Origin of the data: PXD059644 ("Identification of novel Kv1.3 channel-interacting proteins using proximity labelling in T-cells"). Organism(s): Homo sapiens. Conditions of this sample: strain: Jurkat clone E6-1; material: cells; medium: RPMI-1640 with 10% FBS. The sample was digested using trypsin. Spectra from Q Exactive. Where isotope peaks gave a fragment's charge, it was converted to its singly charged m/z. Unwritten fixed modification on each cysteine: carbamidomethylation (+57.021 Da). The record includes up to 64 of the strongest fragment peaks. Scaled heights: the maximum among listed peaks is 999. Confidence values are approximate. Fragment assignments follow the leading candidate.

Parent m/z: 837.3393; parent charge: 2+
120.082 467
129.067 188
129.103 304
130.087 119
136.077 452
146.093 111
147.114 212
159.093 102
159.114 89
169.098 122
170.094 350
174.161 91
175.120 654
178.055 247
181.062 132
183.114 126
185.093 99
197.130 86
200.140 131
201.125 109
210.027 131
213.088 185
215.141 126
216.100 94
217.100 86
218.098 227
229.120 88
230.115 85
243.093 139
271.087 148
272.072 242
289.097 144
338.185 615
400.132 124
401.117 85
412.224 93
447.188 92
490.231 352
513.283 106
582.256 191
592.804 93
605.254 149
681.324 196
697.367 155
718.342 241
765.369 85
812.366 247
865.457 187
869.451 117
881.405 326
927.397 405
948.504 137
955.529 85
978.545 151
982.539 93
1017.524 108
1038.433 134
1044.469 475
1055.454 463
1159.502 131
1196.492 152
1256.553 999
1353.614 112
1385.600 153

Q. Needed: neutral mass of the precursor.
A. 1672.664 Da, the result of (m/z minus 1.00728) times 2.

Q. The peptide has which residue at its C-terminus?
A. Arginine, symbol R.

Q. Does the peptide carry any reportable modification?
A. No modifications to list.

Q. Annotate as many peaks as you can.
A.
1256.55 → y10+
175.12 → y1+
1044.47 → y8+
136.08 → imm Y
490.23 → y4+
881.41 → y7+
272.07 → b2-NH3+
718.34 → y6+
1385.60 → y11+
605.25 → y5+
271.09 → b2-H2O+
289.10 → b2+
1159.50 → y9+
400.13 → b3-H2O+
401.12 → b3-NH3+

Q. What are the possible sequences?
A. QCEPDYYLDEADR (99%)

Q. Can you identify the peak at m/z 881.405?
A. The signal at m/z 881.405 corresponds to y7+, namely the last 7 residues (YLDEADR), charge 1+.

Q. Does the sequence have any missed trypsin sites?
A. None.

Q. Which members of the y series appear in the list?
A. y1, y4, y5, y6, y7, y8, y9, y10 and y11.